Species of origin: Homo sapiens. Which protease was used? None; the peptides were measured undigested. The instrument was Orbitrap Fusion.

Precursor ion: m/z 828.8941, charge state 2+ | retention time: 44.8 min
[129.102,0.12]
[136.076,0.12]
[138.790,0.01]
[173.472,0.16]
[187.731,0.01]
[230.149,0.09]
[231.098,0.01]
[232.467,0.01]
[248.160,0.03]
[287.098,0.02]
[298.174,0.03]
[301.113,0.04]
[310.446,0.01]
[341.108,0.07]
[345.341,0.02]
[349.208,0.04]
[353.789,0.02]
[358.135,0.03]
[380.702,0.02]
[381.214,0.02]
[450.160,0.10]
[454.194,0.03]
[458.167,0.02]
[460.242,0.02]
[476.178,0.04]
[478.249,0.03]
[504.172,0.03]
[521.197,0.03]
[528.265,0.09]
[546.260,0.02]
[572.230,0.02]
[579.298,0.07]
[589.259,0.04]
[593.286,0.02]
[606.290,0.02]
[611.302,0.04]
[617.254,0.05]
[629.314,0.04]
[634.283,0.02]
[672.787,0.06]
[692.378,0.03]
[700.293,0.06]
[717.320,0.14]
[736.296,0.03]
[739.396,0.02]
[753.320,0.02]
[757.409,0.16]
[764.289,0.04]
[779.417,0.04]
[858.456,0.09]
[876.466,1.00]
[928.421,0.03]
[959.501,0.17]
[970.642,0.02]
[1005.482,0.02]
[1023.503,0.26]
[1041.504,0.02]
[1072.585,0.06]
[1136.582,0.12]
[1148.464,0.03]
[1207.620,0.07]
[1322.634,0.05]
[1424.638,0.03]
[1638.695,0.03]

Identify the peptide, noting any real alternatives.
YGNDALM(ox)PSLTETKT
Certainty: 0.99

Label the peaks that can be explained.
136.08 Imm-Y | 230.15 y2-H2O | 231.10 int(TE) | 248.16 y2 | 287.10 int(GND) | 298.17 int(PSL) | 301.11 int(NDA) | 349.21 y3 | 358.14 int(GNDA) | 450.16 b4 | 460.24 y4-H2O | 478.25 y4 | 504.17 b5-NH3 | 521.20 b5 | 528.27 int(PSLTE) | 579.30 y5 | 606.29 a6 | 617.25 b6-NH3 | 629.31 int(PSLTET) | 634.28 b6 | 692.38 y6 | 717.32 b7-CH4SO | 764.29 b7-NH3 | 779.42 y7 | 858.46 y8-H2O | 876.47 y8 | 959.50 y9-CH4SO | 1005.48 y9-H2O | 1023.50 y9 | 1072.59 y10-CH4SO | 1136.58 y10 | 1207.62 y11 | 1322.63 y12

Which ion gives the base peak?
The m/z 876.466 peak is y8, meaning the last 8 residues (PSLTETKT), charge 1+.

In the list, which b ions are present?
b4, b5 and b6.

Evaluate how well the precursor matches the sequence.
The expected m/z is 828.8929, making the error +1.4 ppm.